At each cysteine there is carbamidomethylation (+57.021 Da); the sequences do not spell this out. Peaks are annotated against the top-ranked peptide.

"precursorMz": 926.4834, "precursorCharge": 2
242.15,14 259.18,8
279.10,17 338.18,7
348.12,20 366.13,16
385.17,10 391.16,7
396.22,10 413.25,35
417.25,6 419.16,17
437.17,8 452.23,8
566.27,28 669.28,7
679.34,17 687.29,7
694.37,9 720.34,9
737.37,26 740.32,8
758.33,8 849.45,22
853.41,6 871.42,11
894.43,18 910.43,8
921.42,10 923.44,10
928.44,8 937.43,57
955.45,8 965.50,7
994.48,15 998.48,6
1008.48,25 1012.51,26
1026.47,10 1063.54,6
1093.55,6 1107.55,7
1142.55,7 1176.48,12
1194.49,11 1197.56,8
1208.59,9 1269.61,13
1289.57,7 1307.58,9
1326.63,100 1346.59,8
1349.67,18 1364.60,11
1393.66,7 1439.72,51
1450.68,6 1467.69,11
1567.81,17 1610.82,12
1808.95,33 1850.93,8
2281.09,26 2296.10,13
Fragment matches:
y3 +EIR: 417.25
y5 +FD: 679.34
y7 +GI: 849.45
y8 +Y: 1012.51
y10 +QE: 1269.61
y11 +G: 1326.63
y12 +I: 1439.72
y13 +K[+43.0058]: 1610.82
b2 +LQ: 242.15
b3 +K[+43.0058]: 413.25
b3-NH3: 396.22
Assignment: LQK[+43.0058]IGQEYGIFDEIR - probable, 90%
Mass error: -0.2 ppm
Backbone bonds with an ion: 8 of 14
Protein: Succinylornithine transaminase/acetylornithine aminotransferase (aruC, O30508)
Protein positions: 322-336

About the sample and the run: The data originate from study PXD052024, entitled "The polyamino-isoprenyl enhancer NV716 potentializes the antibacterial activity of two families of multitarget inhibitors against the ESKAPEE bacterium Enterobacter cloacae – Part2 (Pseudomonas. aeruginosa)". The sample was prepared from Pseudomonas aeruginosa BWHPSA046. Lysate (1 mg/mL) incubated with CyC32yne 200 µM or DMSO overnight; click reaction with desthiobiotin-PEG3-azide; acetone precipitation; streptavidin enrichment; in-gel trypsin digestion; nanoLC-MS/MS on Q Exactive Plus (HCD). Experimental condition: strain: PAO1; material: total cell lysate; extract: streptavidin enrichment of desthiobiotin-clicked proteins. Protein digestion was performed with trypsin. MS/MS acquired on Q Exactive Plus. Fragment peaks have been charge-reduced to 1+ wherever their charge could be determined.